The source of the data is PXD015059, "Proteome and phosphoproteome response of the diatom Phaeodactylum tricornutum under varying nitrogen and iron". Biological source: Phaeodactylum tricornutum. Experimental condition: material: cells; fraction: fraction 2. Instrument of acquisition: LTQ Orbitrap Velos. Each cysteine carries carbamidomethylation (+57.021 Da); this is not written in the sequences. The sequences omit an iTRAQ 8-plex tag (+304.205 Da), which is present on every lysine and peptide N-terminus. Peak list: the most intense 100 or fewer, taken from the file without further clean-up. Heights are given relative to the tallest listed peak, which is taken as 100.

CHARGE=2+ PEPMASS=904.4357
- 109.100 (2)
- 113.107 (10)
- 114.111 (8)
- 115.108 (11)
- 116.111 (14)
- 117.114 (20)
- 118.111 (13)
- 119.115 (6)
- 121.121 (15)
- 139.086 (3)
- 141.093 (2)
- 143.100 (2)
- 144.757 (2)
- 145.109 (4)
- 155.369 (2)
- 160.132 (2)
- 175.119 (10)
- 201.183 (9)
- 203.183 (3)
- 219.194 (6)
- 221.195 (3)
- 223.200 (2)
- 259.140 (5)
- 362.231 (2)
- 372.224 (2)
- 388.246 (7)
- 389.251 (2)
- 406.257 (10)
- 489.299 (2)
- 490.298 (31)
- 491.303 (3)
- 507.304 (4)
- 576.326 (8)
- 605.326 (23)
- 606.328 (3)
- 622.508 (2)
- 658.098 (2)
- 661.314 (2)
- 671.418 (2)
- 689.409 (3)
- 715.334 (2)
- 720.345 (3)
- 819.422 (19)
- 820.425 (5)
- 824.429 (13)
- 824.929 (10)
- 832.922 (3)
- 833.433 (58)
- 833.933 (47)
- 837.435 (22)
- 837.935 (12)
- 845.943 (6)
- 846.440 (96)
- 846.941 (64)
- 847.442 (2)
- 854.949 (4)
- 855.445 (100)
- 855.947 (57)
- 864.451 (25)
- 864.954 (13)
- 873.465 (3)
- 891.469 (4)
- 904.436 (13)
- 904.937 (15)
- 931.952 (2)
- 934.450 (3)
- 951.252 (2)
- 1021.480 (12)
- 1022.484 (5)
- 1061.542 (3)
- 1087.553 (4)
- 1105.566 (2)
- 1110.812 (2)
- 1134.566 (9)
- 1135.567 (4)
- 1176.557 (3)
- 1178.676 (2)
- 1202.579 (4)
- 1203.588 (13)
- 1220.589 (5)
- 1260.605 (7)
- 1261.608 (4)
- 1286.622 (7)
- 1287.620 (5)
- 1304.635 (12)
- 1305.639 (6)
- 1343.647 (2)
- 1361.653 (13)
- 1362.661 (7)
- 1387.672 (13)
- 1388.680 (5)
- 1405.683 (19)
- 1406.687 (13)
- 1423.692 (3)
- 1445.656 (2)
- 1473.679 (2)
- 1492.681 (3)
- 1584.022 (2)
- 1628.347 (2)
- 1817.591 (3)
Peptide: TTS[Phospho]LSDVDDTLTR (prob. 98%)
Modified residues: phosphorylation on S3; Share of listed intensity explained: 45%; Measured neutral mass: 1806.857 Da
Ions assigned: 855.445 p-98^2+, 855.947 p-98^2+ isotope, 490.298 y4, 605.326 y5, 117.114 tag reporter, 819.422 y7, 904.937 p^2+ isotope, 121.121 tag reporter, 116.111 tag reporter, 118.111 tag reporter, 904.436 p^2+, 1304.635 y12-98, 1021.480 y9, 115.108 tag reporter, 406.257 b1, 175.119 y1, 113.107 tag reporter, 1134.566 y10, 576.326 b3-98, 114.111 tag reporter, 1305.639 y12-98 isotope, 119.115 tag reporter, 1220.589 b9-98, 1022.484 y9 isotope, 820.425 y7 isotope, 259.140 y2-17, 507.304 b2, 1135.567 y10 isotope, 891.469 b6-98, 934.450 y8, 689.409 b4-98, 606.328 y5 isotope, 491.303 y4 isotope, 720.345 y6, 1105.566 b8-98, 372.224 y3-17, 489.299 b2-18